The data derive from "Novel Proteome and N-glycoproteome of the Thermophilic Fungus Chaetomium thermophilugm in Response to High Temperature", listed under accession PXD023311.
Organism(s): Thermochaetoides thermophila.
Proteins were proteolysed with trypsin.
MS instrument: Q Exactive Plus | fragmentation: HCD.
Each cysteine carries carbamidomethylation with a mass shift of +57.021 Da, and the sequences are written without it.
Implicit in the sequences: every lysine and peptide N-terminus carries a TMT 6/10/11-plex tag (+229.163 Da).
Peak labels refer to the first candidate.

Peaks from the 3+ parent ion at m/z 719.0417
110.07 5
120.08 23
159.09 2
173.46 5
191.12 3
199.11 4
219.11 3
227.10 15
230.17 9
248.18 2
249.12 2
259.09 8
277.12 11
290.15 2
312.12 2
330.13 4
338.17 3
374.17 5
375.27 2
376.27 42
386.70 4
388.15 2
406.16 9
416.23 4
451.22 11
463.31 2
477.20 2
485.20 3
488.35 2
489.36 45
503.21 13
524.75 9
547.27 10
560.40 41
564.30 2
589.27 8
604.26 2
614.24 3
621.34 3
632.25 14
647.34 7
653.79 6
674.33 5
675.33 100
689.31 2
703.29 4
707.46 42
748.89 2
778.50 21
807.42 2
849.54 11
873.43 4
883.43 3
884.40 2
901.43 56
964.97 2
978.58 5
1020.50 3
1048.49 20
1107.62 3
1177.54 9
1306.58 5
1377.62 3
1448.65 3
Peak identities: 376.27 [y1 +K], 489.36 [y2 +L], 560.40 [y3 +A], 707.46 [y4 +F], 778.50 [y5 +A], 849.54 [y6 +A], 978.58 [y7 +E], 1107.62 [y8 +E], 416.23 [b2 +GE], 547.27 [b3 +M], 675.33 [b4 +Q], 901.43 [b6 +PE], 1048.49 [b7 +F], 1177.54 [b8 +E], 1306.58 [b9 +E], 1377.62 [b10 +A], 1448.65 [b11 +A], 884.40 [b6-NH3], 647.34 [a4], 873.43 [a6], 1020.50 [a7], 191.12 [internal AF-CO], 199.11 [internal PE-CO], 219.11 [internal AF], 227.10 [internal PE], 249.12 [internal EF-CO], 259.09 [internal EE], 277.12 [internal EF], 290.15 [internal AAF], 312.12 [internal EEA-H2O], 330.13 [internal EEA], 374.17 [internal PEF], 388.15 [internal EFE-H2O], 406.16 [internal EFE], 477.20 [internal FEEA], 503.21 [internal PEFE], 632.25 [internal PEFEE], 703.29 [internal PEFEEA], 120.08 [immonium F], 230.17 [cleaved tag]
Leading candidate: GEMQPEFEEAAFALK (0.99)
PTMs: only the fixed ones | Calculated monoisotopic mass: 2154.1073 Da | Intensity explained: 86% | Bonds covered: 12 of 14 | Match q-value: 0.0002 | Organism: Chaetomium thermophilum | Residues the ladder does not order: G1-E2, P5-E6